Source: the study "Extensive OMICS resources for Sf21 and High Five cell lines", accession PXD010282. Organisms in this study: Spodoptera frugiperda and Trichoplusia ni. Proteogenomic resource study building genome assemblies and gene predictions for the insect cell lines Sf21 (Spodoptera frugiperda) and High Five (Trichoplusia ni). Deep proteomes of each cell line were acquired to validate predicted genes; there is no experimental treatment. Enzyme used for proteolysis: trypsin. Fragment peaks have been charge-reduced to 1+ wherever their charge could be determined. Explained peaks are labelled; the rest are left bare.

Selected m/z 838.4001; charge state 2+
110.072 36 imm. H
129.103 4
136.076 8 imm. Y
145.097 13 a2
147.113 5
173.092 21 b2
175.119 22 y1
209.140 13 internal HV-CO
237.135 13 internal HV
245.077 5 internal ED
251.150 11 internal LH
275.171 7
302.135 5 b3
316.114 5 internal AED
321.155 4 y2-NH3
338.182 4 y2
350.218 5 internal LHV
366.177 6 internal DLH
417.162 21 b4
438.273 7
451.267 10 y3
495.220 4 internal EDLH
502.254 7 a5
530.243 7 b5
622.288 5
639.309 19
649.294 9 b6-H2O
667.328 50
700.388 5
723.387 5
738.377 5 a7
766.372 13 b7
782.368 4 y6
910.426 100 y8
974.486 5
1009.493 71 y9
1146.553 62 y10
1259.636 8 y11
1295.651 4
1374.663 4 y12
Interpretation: TAEDLHVAGDSELYR, 99%
Chemical formula: C71H110N20O27
Theoretical neutral mass: 1674.7849 Da
Error: +0.4 ppm
Intensity explained: 81%
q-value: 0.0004